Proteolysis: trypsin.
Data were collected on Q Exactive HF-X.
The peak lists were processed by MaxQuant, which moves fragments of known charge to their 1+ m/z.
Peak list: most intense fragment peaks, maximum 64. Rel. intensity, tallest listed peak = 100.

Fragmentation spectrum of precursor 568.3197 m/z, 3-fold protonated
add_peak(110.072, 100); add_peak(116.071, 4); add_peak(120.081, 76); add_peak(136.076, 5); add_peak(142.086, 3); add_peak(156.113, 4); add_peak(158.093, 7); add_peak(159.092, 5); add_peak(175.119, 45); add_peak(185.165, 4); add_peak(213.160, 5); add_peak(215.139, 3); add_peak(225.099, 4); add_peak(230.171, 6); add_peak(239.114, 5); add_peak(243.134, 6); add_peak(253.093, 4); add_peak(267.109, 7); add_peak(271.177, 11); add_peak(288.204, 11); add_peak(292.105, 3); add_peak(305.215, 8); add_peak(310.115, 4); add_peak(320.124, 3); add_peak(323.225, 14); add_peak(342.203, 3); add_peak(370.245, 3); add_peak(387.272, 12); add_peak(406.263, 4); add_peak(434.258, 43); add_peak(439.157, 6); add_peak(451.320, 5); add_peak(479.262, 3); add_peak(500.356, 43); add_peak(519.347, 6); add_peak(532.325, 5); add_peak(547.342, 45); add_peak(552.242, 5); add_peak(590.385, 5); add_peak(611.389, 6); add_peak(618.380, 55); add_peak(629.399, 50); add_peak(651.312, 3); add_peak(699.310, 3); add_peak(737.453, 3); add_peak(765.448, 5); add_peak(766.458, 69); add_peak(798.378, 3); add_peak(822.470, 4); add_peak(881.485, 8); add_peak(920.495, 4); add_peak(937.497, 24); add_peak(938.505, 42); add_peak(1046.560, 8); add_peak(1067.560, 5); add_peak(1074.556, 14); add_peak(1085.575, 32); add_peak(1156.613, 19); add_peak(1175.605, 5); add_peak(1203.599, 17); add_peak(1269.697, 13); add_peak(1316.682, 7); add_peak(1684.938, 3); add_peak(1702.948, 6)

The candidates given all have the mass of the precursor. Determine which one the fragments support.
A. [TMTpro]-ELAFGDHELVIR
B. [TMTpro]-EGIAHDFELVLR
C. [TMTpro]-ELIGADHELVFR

A fits best.

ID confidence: 99%
Identified fragments: {"y1 +R": 175.119, "y2 +I": 288.204, "y3 +V": 387.272, "y4 +L": 500.356, "y5 +E": 629.399, "y6 +H": 766.458, "y7 +D": 881.485, "y8 +G": 938.505, "y9 +F": 1085.575, "y10 +A": 1156.613, "y11 +L": 1269.697, "b1 +[TMTpro]-E": 434.258, "b2 +L": 547.342, "b3 +A": 618.380, "b4 +F": 765.448, "b5 +G": 822.470, "b6 +D": 937.497, "b7 +H": 1074.556, "b8 +E": 1203.599, "b9 +L": 1316.682, "y1-NH3": 158.093, "y2-NH3": 271.177, "y3-NH3": 370.245, "y5-H2O": 611.389, "y8-H2O": 920.495, "y9-H2O": 1067.560, "a1": 406.263, "a2": 519.347, "a3": 590.385, "a4": 737.453, "a7": 1046.560, "a8": 1175.605, "precursor": 1702.948, "int(LV-CO)": 185.165, "int(LV)": 213.160, "int(EL-CO)": 215.139, "int(DH-CO)": 225.099, "int(HE-CO)": 239.114, "int(EL)": 243.134, "int(DH)": 253.093, "int(HE)": 267.109, "int(GDH)": 310.115, "int(FGD)": 320.124, "int(ELV)": 342.203, "int(GDHE)": 439.157, "int(HELV)": 479.262, "imm(H)": 110.072, "imm(F)": 120.081, "cleaved tag": 305.215}